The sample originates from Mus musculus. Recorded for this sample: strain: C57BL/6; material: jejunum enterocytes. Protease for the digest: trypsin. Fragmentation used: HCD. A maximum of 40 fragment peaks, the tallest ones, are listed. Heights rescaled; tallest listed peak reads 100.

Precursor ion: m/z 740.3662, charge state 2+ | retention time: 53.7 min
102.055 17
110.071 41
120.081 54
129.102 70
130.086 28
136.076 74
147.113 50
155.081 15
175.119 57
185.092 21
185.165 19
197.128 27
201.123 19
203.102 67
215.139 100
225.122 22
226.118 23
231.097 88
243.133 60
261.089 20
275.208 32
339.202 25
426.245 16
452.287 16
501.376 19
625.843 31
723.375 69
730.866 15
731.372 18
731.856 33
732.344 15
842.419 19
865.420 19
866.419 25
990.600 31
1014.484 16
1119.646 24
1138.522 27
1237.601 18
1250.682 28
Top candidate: [+42.0106]-SIVDNWPENHVK - 35%
Observed mass: 1478.718 Da
Ion assignments: 215.139 (a2) | 129.102 (y1-H2O) | 723.375 (y6) | 243.133 (b2) | 147.113 (y1) | 110.071 (imm. H) | 130.086 (y1-NH3) | 1138.522 (y9) | 225.122 (b2-H2O) | 1237.601 (y10) | 102.055 (a1)